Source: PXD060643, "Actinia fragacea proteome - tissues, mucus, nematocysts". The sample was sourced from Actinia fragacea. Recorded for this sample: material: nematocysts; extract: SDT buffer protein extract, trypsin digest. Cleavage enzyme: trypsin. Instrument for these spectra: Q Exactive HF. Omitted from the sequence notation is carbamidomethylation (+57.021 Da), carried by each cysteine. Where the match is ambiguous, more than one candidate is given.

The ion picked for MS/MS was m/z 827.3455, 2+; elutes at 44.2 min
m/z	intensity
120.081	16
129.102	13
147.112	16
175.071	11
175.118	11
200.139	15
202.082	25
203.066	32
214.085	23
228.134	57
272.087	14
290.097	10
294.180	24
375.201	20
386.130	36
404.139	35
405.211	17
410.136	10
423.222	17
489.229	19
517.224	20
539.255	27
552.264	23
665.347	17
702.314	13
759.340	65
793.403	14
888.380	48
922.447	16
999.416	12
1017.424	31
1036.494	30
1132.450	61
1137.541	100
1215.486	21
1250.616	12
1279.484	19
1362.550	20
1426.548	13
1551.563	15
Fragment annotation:
y1	175.118
y4	539.255
y5	702.314
y6	759.340
y7	888.380
y8	1017.424
y9	1132.450
y10	1279.484
y11	1426.548
b2	228.134
b3	375.201
y8-H2O	999.416
y10-CH4SO	1215.486
y11-CH4SO	1362.550
a2	200.139
int SN	202.082
int FM[+15.9949]D	410.136
imm F	120.081
First choice: INFM[+15.9949]DEEGYSNYR
How sure: almost certain
Modified residues: oxidation on M4
Monoisotopic mass: 1652.6777 Da
Error: -0.7 ppm
Intensity explained: 48%
Bonds covered: 9 of 12
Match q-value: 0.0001
Protein: Translocon-associated protein subunit delta (LOC116301435, A0A6P8II29)
Protein positions: 102-114
Neutral mass: 1652.676 Da